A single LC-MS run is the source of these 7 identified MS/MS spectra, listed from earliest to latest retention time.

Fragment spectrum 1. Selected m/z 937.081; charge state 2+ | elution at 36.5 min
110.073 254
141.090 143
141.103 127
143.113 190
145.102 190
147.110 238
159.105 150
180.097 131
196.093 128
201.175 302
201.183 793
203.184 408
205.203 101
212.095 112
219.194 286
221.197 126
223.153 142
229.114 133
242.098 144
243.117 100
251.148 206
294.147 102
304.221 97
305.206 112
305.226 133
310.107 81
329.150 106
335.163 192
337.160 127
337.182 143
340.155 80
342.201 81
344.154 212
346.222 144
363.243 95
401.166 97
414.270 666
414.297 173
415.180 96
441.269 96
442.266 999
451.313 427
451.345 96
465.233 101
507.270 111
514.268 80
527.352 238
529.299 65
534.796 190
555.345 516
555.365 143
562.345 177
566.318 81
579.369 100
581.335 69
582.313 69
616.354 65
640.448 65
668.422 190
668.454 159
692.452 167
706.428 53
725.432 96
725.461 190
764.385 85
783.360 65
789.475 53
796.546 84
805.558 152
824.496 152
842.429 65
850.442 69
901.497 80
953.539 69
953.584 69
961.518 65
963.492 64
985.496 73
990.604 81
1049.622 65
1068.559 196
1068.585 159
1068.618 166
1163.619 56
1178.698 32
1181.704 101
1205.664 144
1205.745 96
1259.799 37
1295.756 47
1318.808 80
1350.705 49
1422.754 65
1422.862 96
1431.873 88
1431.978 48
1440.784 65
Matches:
#1 [iTRAQ8plex]-HLLGVEDLLQK[iTRAQ8plex]: 99%
Calculated monoisotopic mass: 1872.1294 Da | Matched intensity: 31% | Bond coverage: 9 of 10 | Order taken from the database: L3-G4
Fragment ions: 451.31: y1, 579.37: y2, 692.45: y3, 805.56: y4, 1049.62: y6, 1318.81: y9, 1431.87: y10, 442.27: b1, 555.37: b2, 725.46: b4, 953.58: b6, 1068.59: b7, 534.80: b7²⁺, 1181.70: b8, 562.35: y2-NH3, 414.27: a1, 527.35: a2, 640.45: a3, 342.20: internal DLL, 401.17: internal GVED, 110.07: imm H

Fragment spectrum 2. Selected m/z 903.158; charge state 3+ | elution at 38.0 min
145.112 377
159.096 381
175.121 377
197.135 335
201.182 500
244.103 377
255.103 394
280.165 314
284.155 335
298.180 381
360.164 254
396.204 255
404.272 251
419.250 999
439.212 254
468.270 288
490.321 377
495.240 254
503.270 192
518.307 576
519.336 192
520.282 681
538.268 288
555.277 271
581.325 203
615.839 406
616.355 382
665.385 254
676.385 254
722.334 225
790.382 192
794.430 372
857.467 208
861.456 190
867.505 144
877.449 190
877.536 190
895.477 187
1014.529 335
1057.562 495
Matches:
#1 [iTRAQ8plex]-NVFETVPVTADGVPVSDRPFTR: 90%
Calculated monoisotopic mass: 2706.4284 Da | Matched intensity: 39% | Bond coverage: 10 of 21 | Order taken from the database: V2-F3, P7-D11, G12-S16, P19-T21
Fragment ions: 175.12: y1, 520.28: y4, 676.39: y5, 396.20: y6²⁺, 615.84: y11²⁺, 857.47: y16²⁺, 419.25: b1, 665.39: b3, 794.43: b4, 895.48: b5, 503.27: y4-NH3, 1057.56: y9-NH3, 490.32: a2

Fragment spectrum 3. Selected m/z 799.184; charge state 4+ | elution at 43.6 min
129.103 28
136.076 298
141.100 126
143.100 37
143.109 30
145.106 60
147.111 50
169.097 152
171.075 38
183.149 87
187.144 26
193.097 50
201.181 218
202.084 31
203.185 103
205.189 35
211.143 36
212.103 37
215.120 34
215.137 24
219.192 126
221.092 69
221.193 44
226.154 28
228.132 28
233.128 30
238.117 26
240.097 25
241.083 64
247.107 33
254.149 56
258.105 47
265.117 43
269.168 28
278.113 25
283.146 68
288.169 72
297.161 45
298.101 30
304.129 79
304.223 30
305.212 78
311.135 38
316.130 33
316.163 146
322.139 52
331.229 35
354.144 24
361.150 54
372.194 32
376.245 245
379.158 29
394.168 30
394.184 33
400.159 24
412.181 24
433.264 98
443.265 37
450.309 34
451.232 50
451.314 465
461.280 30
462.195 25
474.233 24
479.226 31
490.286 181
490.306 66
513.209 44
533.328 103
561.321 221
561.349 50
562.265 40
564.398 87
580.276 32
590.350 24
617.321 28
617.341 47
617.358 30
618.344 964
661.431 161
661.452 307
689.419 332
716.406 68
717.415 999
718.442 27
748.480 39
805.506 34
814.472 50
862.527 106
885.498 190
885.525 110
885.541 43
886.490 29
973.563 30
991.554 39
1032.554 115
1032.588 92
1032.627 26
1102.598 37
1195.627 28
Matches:
#1 [iTRAQ8plex]-AGGAGVPAFYTSTGYGTLVQEGGSPIK[iTRAQ8plex]: 99%
Calculated monoisotopic mass: 3192.6917 Da | Matched intensity: 70% | Bond coverage: 17 of 26 | Order taken from the database: T11-Q20
Fragment ions: 451.31: y1, 564.40: y2, 661.45: y3, 331.23: y3²⁺, 748.48: y4, 805.51: y5, 862.53: y6, 991.55: y7, 376.25: b1, 433.26: b2, 490.29: b3, 561.32: b4, 618.34: b5, 717.42: b6, 814.47: b7, 885.50: b8, 1032.59: b9, 1195.63: b10, 973.56: y7-H2O, 1102.60: y8-NH3, 533.33: a4, 590.35: a5, 689.42: a6, 141.10: internal PA-CO, 169.10: internal PA, 183.15: internal PI-CO, 187.14: internal TL-CO, 193.10: internal GY-CO, 211.14: internal PI, 215.14: internal TL, 221.09: internal GY, 228.13: internal VQ, 240.10: internal QE-H2O, 247.11: internal YT-H2O, 254.15: internal GVP, 258.11: internal QE, 265.12: internal YT, 278.11: internal GYG, 304.13: internal TGY-H2O, 311.14: internal FY, 316.16: internal PAF, 322.14: internal TGY, 379.16: internal TGYG, 412.18: internal FYT, 479.23: internal PAFY, 136.08: imm Y, 305.21: whole tag

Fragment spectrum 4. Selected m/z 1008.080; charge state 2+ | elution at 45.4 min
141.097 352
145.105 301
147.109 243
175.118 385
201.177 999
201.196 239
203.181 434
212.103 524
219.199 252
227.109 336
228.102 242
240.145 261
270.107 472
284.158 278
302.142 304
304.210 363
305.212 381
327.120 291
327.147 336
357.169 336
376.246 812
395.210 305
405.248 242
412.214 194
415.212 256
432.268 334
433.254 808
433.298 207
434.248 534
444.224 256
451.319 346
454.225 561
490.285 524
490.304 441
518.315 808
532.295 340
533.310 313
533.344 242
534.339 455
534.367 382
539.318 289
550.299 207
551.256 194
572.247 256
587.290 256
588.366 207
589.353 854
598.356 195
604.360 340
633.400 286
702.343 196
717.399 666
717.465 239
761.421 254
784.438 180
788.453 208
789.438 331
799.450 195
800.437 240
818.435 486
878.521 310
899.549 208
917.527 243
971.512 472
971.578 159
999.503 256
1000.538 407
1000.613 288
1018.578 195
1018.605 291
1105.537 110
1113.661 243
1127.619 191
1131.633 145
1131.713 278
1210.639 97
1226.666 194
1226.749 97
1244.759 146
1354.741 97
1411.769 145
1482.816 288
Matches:
#1 [iTRAQ8plex]-EVAGQVGVPLQDLMVR: 90%
Calculated monoisotopic mass: 2014.1188 Da | Matched intensity: 13% | Bond coverage: 8 of 15 | Order taken from the database: G7-D12, L13-V15
Fragment ions: 175.12: y1, 518.32: y4, 1127.62: y10, 1354.74: y12, 1411.77: y13, 1482.82: y14, 434.25: b1, 604.36: b3, 789.44: b5, 305.21: whole tag

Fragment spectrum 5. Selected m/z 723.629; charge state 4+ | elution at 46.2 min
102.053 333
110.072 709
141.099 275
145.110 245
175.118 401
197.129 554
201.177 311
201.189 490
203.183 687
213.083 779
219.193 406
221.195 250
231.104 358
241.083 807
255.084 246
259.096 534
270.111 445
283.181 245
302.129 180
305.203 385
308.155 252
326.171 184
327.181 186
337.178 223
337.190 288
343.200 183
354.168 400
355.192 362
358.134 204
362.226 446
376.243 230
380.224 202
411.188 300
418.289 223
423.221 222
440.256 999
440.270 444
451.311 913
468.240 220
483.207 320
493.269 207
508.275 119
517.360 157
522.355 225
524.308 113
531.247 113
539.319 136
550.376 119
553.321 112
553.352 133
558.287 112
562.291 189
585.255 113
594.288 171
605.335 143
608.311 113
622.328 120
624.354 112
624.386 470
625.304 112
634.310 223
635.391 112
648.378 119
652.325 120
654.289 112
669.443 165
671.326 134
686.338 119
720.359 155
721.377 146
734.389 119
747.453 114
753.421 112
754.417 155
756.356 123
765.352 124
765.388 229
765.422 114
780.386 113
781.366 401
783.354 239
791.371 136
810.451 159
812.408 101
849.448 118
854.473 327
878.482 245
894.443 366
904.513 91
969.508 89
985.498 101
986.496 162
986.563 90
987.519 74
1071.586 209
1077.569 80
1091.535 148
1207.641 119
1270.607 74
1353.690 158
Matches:
#1 [iTRAQ8plex]-DMTLIHGYFGSTQGLSDELAK[iTRAQ8plex]: 90%
Calculated monoisotopic mass: 2890.4996 Da | Matched intensity: 18% | Bond coverage: 8 of 20 | Order taken from the database: D1-T3, G7-G10, S11-S16, D17-L19
Fragment ions: 451.31: y1, 522.36: y2, 440.26: y5²⁺, 652.33: b3, 765.42: b4, 878.48: b5, 508.28: b6²⁺, 720.36: b10²⁺, 747.45: y4-NH3, 624.35: y9-NH3²⁺, 634.31: b3-H2O, 102.05: imm E, 110.07: imm H

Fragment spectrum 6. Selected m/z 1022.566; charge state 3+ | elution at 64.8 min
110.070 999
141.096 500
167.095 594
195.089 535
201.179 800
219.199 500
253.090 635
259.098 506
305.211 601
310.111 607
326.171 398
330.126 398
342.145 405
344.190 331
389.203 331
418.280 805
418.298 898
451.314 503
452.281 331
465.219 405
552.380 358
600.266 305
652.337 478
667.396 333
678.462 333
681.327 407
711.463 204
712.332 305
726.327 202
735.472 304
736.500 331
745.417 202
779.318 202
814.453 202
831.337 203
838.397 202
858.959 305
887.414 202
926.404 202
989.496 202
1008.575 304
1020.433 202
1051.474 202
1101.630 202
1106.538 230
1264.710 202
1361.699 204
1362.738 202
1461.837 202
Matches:
#1 [iTRAQ8plex]-LLFGHSTEGDILELIDGHFDTK[iTRAQ8plex]: 90%
Calculated monoisotopic mass: 3064.6331 Da | Matched intensity: 27% | Bond coverage: 8 of 21 | Order taken from the database: L2-F3, H5-D10, I11-E13, L14-H18, D20-T21
Fragment ions: 451.31: y1, 667.40: y3, 814.45: y4, 418.30: b1, 678.46: b3, 735.47: b4, 1361.70: b10, 858.96: b13²⁺, 1106.54: y7-NH3, 110.07: imm H, 305.21: whole tag

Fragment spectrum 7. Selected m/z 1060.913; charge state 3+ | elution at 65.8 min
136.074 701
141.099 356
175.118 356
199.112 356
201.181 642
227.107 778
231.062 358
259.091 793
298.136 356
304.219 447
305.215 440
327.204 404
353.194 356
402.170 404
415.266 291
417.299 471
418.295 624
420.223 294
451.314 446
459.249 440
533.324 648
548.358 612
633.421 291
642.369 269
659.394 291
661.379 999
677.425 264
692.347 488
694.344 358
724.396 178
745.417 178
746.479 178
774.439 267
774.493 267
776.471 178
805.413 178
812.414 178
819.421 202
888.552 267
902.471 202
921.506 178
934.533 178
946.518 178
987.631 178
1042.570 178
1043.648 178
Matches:
#1 [iTRAQ8plex]-LDQLFEM[Oxidation]ADQYQYQVVLVEPK[iTRAQ8plex]: 90%
Calculated monoisotopic mass: 3179.6674 Da | Matched intensity: 28% | Bond coverage: 6 of 20 | Order taken from the database: L4-L17, E19-P20
Fragment ions: 451.31: y1, 677.43: y3, 776.47: y4, 418.30: b1, 533.32: b2, 661.38: b3, 659.39: y3-H2O, 745.42: y10-NH3²⁺, 327.20: internal QVV, 136.07: imm Y

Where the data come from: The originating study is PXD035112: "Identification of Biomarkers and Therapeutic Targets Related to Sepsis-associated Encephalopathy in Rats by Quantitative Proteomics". Source species: Rattus norvegicus. Whole brains (3 pooled per tube) lysed in SDS buffer, reduced, alkylated, trypsin digested, iTRAQ 8-plex labelled, high-pH reversed-phase fractionated into 12 fractions, nano-LC C18 with data-dependent acquisition on a TripleTOF 5600. The proteins had been digested by trypsin. The peptides were measured on TripleTOF 5600.